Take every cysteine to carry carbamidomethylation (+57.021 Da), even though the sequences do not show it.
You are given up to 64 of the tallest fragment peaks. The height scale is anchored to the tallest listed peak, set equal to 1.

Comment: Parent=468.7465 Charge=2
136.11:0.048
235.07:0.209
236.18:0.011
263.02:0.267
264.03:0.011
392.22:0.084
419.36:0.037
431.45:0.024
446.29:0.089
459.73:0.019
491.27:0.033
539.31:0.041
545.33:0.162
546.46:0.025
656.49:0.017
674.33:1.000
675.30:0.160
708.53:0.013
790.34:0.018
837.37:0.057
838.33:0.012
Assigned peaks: imm. Y 136.11, a2+ 235.07, b2+ 263.02, b3+ 392.22, y7++ 419.36, y4+ 446.29, b4+ 491.27, y5+ 545.33, y5+ isotope 546.46, y6+ 674.33, y6+ isotope 675.30, b7+ 790.34, y7+ 837.37, y7+ isotope 838.33
Best hit: VYEVPAMK (99%)
Modified residues: none | Matched intensity: 94% | Backbone bonds with an ion: 5 of 7 | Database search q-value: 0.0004 | Organism: Oryza sativa

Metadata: The biological material was derived from Oryza sativa. Protein digestion was performed with trypsin. Spectra were acquired on LTQ Orbitrap. Fragment tolerance: 0.5 m/z.